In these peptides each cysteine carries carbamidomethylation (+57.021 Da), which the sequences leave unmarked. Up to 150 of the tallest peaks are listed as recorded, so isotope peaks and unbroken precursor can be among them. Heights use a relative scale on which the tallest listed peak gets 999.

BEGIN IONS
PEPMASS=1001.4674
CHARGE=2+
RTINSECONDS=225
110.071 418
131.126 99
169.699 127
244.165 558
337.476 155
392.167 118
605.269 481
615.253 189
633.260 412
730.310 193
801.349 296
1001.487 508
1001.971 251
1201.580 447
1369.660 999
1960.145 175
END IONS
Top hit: SSSSFHPAPGNAQSSSQTPK (low)
Matched peaks:
mz,ion
244.165,y_2
1201.580,y_12
1369.660,y_14
633.260,b_6
730.310,b_7
801.349,b_8
615.253,b_6-H2O
605.269,a_6
110.071,Imm-H

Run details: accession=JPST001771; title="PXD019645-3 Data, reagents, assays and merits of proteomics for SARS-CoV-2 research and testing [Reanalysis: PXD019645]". Recorded for this sample: material: cells. The digesting enzyme was trypsin. What were the spectra measured on? Orbitrap Fusion Lumos.